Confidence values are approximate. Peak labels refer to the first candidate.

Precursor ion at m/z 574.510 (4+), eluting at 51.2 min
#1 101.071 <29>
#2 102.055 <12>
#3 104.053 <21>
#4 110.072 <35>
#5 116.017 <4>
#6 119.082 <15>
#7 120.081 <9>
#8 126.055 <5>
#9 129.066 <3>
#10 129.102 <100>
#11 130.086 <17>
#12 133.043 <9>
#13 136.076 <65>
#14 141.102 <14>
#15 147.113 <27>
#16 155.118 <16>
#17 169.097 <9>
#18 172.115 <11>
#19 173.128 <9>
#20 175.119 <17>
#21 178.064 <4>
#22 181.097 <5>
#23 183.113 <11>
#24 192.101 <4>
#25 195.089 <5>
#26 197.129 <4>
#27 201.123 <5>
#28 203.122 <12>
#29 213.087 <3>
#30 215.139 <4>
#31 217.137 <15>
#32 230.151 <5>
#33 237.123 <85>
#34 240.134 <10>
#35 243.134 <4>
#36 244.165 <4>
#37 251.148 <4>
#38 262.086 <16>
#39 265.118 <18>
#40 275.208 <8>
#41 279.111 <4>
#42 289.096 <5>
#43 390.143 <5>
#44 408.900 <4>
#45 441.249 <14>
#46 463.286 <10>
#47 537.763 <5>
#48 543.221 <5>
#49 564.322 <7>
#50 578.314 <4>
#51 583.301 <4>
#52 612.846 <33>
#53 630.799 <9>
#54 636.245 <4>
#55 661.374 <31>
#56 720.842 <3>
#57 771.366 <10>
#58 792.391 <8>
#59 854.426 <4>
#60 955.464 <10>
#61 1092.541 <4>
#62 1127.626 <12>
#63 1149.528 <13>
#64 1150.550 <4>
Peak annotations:
y1	147.113
y2	275.208
y4	463.286
y5	578.314
y7	854.426
y8	955.464
y9	1092.541
y12²⁺	720.842
y13²⁺	771.366
b2	265.118
y1-H2O	129.102
y1-NH3	130.086
y9-H2O²⁺	537.763
y11-NH3²⁺	630.799
a2	237.123
imm(Q)	101.071
imm(E)	102.055
imm(H)	110.072
imm(F)	120.081
imm(C(cam))	133.043
imm(Y)	136.076
Peptide: TYTC[+57.0215]Q[+0.9840]VTYQGHTFEDSTKK
Assignment confidence: likely
Close rivals: TYTC[+57.0215]QVTYQGHTFEDSTKK as its M+1 isotope - long shot
The 1 Da shift has two readings: isotope or deamidation.
Source protein: Immunoglobulin heavy constant epsilon (IGHE, P01854)
Protein positions: 190-208

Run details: Species: Homo sapiens. Sample details: material: peripheral blood mononuclear cells; treatment: untreated control; extract: cytoplasmic proteins; method: LC-MS/MS, Q Exactive. Proteins were digested with trypsin. Ions fragmented via HCD.